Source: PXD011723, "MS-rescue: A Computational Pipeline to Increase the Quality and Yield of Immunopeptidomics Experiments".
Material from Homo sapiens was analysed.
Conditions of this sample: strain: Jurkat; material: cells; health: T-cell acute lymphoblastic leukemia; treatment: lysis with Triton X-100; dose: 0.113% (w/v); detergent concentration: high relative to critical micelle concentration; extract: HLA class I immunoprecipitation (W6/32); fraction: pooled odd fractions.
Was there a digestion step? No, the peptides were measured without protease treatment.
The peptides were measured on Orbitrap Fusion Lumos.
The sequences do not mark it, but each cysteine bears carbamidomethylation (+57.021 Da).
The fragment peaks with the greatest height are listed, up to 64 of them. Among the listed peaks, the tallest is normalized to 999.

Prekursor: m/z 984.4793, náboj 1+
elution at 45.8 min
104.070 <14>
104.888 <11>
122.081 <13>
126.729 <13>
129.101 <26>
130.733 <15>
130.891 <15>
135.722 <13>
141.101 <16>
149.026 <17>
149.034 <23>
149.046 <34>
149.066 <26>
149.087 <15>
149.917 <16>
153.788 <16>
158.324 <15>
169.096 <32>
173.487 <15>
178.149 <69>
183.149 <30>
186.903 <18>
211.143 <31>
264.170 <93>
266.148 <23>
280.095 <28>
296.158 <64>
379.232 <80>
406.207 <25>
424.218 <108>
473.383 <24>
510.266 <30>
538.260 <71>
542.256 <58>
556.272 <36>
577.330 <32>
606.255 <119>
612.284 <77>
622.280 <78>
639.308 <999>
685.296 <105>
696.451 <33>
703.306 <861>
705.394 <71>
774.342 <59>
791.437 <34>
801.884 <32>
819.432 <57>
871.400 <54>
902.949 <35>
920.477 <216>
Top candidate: LPAPPTQNM[Oxidation], probability 0.99
Molecular formula: C42H69N11O14S
Precursor mass error: -2.6 ppm
Intensity explained: 78%
Backbone bonds with an ion: 7 of 8
Precursor neutral mass: 983.472 Da
Order not fixed by the main ion series: P5-T6
Fragment matches: 280.095 (y2), 606.255 (y5), 703.306 (y6), 774.342 (y7), 871.400 (y8), 211.143 (b2), 379.232 (b4), 577.330 (b6), 705.394 (b7), 819.432 (b8), 542.256 (y5-CH4SO), 639.308 (y6-CH4SO), 685.296 (y6-H2O), 183.149 (a2), 791.437 (a8), 920.477 (precursor-CH4SO), 266.148 (int PAP), 296.158 (int PPT), 424.218 (int PPTQ), 538.260 (int PPTQN)